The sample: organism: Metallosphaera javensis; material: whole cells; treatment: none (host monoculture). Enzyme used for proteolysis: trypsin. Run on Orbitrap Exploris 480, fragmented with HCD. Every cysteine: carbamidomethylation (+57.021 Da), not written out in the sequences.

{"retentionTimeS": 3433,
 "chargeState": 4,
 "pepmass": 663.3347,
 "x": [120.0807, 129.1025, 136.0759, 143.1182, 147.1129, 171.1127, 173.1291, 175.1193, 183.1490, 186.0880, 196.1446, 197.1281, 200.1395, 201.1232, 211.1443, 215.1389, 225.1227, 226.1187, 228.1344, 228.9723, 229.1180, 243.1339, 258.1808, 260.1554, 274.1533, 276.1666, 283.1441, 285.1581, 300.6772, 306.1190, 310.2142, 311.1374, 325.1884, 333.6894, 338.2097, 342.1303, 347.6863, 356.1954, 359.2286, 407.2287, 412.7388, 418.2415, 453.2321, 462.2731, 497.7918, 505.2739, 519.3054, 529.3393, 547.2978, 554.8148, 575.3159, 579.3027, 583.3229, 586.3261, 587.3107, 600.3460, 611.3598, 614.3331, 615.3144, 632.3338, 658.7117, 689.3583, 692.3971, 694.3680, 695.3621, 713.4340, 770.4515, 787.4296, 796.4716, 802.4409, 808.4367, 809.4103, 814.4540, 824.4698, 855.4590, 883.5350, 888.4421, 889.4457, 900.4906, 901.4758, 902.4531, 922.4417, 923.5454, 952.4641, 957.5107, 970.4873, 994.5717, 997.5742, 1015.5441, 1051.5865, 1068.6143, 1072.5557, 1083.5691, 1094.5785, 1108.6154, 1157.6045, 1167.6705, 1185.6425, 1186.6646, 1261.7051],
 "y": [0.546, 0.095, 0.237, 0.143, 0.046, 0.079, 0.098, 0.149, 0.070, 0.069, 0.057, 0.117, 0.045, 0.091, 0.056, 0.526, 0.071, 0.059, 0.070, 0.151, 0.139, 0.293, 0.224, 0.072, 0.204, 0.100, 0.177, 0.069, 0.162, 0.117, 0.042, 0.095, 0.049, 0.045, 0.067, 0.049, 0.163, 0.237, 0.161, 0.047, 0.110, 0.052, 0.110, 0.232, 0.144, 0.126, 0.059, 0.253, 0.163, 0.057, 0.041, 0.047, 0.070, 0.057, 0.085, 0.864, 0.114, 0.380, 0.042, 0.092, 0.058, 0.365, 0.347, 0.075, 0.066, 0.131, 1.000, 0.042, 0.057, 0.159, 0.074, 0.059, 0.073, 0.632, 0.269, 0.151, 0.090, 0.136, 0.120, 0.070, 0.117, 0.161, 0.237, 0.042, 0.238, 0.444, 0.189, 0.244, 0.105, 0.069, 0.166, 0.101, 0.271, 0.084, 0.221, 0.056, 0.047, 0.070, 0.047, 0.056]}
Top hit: QIVS(-h2o)HFLPEDFNFHGPANISSGVR
Confidence: speculative
Also possible: none
Peak annotations:
* 175.1193 = y1
* 418.2415 = y4
* 505.2739 = y5
* 900.4906 = y9
* 957.5107 = y10
* 1094.5785 = y11
* 922.4417 = y17^2
* 547.2978 = b5
* 274.1533 = b5^2
* 694.3680 = b6
* 347.6863 = b6^2
* 600.3460 = y6-18
* 300.6772 = y6-18^2
* 225.1227 = b2-17
* 1015.5441 = b9-18
* 519.3054 = a5
* 226.1187 = internal GPA
* 342.1303 = internal PED
* 120.0807 = immonium F